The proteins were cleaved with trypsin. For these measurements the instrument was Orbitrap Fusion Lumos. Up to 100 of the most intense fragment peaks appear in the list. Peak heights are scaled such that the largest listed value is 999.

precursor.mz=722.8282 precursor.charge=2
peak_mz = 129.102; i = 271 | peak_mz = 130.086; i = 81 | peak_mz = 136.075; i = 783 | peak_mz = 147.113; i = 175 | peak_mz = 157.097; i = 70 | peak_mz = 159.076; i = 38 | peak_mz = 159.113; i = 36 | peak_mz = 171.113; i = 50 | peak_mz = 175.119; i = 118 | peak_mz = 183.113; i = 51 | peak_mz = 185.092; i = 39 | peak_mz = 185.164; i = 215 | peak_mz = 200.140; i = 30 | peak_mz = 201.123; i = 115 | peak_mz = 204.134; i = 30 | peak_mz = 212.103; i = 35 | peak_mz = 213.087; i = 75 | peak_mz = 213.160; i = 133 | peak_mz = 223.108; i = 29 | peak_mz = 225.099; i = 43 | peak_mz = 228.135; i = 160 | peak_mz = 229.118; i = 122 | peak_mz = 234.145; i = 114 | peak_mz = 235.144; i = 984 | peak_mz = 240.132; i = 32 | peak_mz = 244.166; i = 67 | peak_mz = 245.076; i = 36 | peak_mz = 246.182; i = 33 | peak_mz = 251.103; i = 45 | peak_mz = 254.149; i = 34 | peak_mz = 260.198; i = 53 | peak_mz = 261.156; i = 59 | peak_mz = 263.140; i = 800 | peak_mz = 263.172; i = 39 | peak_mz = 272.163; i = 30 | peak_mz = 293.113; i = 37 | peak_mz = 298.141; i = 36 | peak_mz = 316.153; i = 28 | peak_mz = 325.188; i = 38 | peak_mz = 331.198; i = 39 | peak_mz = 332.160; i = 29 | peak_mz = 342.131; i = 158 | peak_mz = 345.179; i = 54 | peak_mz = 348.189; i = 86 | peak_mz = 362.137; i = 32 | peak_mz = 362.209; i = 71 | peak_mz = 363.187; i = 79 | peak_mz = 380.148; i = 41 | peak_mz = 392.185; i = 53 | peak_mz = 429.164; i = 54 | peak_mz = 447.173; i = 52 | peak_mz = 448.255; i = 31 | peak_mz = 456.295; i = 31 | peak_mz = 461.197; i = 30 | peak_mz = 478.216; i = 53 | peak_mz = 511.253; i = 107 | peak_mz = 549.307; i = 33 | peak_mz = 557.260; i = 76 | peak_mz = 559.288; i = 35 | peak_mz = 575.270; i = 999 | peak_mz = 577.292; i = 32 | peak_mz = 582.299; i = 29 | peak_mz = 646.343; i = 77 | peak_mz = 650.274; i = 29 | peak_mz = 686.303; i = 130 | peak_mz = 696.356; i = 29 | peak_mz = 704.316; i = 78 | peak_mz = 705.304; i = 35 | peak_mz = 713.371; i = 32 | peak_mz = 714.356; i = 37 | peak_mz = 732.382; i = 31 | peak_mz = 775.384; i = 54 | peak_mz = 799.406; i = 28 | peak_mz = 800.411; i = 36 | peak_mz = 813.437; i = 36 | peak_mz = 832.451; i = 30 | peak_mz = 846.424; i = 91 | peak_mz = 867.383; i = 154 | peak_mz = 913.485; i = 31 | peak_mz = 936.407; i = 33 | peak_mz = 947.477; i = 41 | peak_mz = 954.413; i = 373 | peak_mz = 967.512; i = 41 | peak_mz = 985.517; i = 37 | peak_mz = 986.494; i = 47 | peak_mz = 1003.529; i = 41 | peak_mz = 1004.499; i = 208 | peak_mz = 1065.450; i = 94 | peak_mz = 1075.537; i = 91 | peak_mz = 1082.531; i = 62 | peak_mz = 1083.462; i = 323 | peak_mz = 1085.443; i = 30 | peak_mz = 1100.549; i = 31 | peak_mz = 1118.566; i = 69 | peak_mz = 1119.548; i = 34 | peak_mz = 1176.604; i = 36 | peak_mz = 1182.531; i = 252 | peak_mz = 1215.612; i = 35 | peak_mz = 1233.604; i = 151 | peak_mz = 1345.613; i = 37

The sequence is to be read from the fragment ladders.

Neutral mass 1443.642 Da (precursor m/z 722.8282, 2+).

y ladder, starting at 19.018 for water plus a proton, read from the C-terminus:
y1 147.113: +128.095 = K
y2 234.145: +87.032 = S
y3 363.187: +129.042 = E
y4 478.216: +115.029 = D
y5 575.270: +97.054 = P
y6 704.316: +129.046 = E
y7 867.383: +163.067 = Y
y8 954.413: +87.030 = S
y9 1083.462: +129.049 = E
y10 1182.531: +99.069 = V
y11 1345.613: +163.082 = Y
Step from the last y ion to MH+: 99.04 = V

The b series is read from the N-terminus and starts from a proton (1.007):
b2 263.140: +262.133 = possibly V + Y (order not shown)
b3 362.209: +99.069 = V

Matched to VYVESYEPDESK, 1443.641 Da calc.

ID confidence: very strong
Ion assignments: {"y1-H2O+": 129.10, "y1-NH3+": 130.09, "immonium Y": 136.08, "y1+": 147.11, "int(PD-CO)": 185.09, "int(VE-CO)": 201.12, "int(PD)": 213.09, "int(SY-CO)": 223.11, "int(VE)": 229.12, "y2+": 234.15, "a2+": 235.14, "int(DE)": 245.08, "int(SY)": 251.10, "b2+": 263.14, "int(YE)": 293.11, "int(VES-H2O)": 298.14, "int(VES)": 316.15, "int(EPD)": 342.13, "y3-H2O+": 345.18, "int(ESY-H2O)": 362.14, "b3+": 362.21, "y3+": 363.19, "int(ESY)": 380.15, "int(YVE)": 392.19, "int(PDES)": 429.16, "y4-NH3+": 461.20, "y4+": 478.22, "y5-H2O+": 557.26, "y5+": 575.27, "y6-H2O+": 686.30, "y6+": 704.32, "y7+": 867.38, "y8-H2O+": 936.41, "y8+": 954.41, "y9-H2O+": 1065.45, "y9+": 1083.46, "y10+": 1182.53, "y11+": 1345.61}